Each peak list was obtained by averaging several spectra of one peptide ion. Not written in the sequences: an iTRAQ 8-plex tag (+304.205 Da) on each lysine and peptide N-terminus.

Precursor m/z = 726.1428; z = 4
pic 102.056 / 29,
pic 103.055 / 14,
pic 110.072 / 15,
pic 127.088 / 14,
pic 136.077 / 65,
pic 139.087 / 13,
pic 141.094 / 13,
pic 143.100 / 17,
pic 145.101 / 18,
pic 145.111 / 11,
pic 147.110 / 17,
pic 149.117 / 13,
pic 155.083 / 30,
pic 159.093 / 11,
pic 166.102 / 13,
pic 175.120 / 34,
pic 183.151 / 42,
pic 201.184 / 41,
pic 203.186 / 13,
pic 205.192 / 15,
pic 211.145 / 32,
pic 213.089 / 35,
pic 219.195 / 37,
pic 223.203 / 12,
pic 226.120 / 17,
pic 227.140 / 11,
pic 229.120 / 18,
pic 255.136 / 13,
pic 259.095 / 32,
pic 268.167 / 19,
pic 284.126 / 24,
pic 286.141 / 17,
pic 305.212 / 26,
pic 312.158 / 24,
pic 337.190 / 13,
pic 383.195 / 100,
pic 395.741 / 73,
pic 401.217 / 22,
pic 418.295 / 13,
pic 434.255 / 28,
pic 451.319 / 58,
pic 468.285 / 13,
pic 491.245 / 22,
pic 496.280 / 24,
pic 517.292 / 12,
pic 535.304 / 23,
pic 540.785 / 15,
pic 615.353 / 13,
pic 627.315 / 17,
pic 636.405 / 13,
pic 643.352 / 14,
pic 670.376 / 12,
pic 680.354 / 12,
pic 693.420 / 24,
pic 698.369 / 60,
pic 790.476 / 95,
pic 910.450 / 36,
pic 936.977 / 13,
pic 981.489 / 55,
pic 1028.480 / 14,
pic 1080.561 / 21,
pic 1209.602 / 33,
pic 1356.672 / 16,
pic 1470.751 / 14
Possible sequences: {"ETYPDAVEFLPLGDLFPGANK": "99%"}
Modifications: only the fixed ones
Elemental formula: C121[13C]14H205N29[15N]2O39
Theoretical neutral mass: 2900.5421 Da
Explained intensity: 55%
Source protein: Ribosomal RNA small subunit methyltransferase F (rsmF, P76273)
Stretches of unproven order: P4-D5, L10-F16, A19-N20
What each peak is: 102.056 [imm(E)] | 136.077 [imm(Y)] | 226.120 [int PGA] | 268.167 [int PLG] | 284.126 [int PDA] | 286.141 [int DAV] | 305.212 [whole tag] | 383.195 [int PDAV] | 395.741 [y5++] | 434.255 [b1] | 451.319 [y1] | 496.280 [int PLGDL] | 517.292 [b2-H2O] | 535.304 [b2] | 636.405 [y3] | 643.352 [int PLGDLF] | 670.376 [a3] | 680.354 [b3-H2O] | 693.420 [y4] | 698.369 [b3] | 790.476 [y5] | 910.450 [b5] | 981.489 [b6] | 1080.561 [b7] | 1209.602 [b8] | 1356.672 [b9]

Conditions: The sample originates from Escherichia coli. Precursors were fragmented using HCD.